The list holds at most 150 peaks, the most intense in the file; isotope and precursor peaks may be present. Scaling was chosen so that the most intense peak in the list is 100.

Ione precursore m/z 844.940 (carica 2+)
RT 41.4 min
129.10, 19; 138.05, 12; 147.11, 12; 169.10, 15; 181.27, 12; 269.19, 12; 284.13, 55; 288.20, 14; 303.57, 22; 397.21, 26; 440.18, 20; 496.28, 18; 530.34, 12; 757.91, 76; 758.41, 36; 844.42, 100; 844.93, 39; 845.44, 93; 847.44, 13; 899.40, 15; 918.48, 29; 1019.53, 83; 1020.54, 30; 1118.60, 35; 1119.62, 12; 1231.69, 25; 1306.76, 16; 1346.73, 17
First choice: SSPADLVTATDQKVEK [very strong]
Molecular formula: C71H121N19O28
Backbone bonds with an ion: 8 of 15
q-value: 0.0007
Protein: Inositol monophosphatase 1 (IMPA1, P20456)
Taxon: Bos taurus
Residues whose order the peaks leave open: P3-A4, T10-E15
Explained peaks: y1-H2O at 129.10, y1 at 147.11, PA internal at 169.10, PAD internal at 284.13, PADL internal at 397.21, b5-H2O at 440.18, PADLV internal at 496.28, y14++ at 757.91, y14++ 13C at 758.41, precursor++ at 844.93, y7 at 847.44, y8 at 918.48, y9 at 1019.53, y9 13C at 1020.54, y10 at 1118.60, y11 at 1231.69, y12 at 1346.73

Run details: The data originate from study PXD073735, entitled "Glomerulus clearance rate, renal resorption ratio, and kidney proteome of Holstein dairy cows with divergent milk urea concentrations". The sample is from Bos taurus. Recorded for this sample: strain: German Holstein; material: kidney cortex and medulla; medium: total mixed ration, 15% crude protein. Protease: trypsin. Data were collected on Q Exactive HF.